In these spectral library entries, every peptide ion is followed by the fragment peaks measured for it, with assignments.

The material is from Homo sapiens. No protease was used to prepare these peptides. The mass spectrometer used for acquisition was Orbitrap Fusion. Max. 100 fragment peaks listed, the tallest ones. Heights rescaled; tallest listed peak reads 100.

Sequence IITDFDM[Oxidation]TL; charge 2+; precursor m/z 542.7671
1084.524   22 = precursor
1066.514   100
1063.492   3
1048.503   27
1030.496   2
953.428   48 = b8
935.418   21 = b8-18
925.435   8 = a8
907.418   4
889.432   2 = b8-64
858.355   33 = y7
852.381   26 = b7
840.344   58 = y7-18
839.473   1
834.371   3 = b7-18
822.334   8
804.325   1
794.353   6 = y7-64
787.319   1
776.344   8
758.330   3
757.306   3 = y6
739.298   8 = y6-18
728.329   1
727.260   6
721.288   2
709.251   5
705.345   8 = b6
699.268   1
691.241   1
687.335   2 = b6-18
681.254   1
675.297   2
663.264   1
657.290   1
645.252   1
642.281   3 = y5
626.213   7
624.271   6 = y5-18
617.260   1
608.203   3
606.259   2
592.262   1
590.319   7 = b5
580.226   1
572.310   1 = b5-18
562.324   1 = a5
562.214   2
560.270   1
525.165   2 = int. DFDM[Oxidation]
511.186   1 = int. FDM[Oxidation]T
510.763   2 = precursor-64^2+
501.760   1
495.213   7 = y4
493.175   1
479.178   8 = int. TDFD
461.167   3
459.191   1
443.251   4 = b4
425.240   1 = b4-18
420.677   1
413.204   2
410.139   4 = int. FDM[Oxidation]
380.185   3 = y3
378.130   2 = int. DFD
364.151   4 = int. TDF
364.118   2 = int. DM[Oxidation]T
362.175   7 = y3-18
346.141   3 = int. TDF-18
346.107   2 = int. DM[Oxidation]T-18
328.223   5 = b3
318.146   1
318.112   1
312.156   1
298.177   4
282.109   1
270.145   1
263.103   4 = int. DF
263.070   7 = int. DM[Oxidation]
249.091   2 = int. M[Oxidation]T
235.108   4 = int. DF-28
233.150   15 = y2
231.080   1 = int. M[Oxidation]T-18
227.176   35 = b2
217.082   8 = int. TD
215.139   7 = y2-18
199.181   57 = a2
199.072   2 = int. TD-18
197.129   1
189.087   2 = int. TD-28
187.144   4
185.093   1
182.045   3
173.479   2
171.076   2
166.053   1
132.102   15 = y1
120.081   9 = immonium F
88.039   1 = immonium D
86.096   96 = immonium L/I
How sure: firm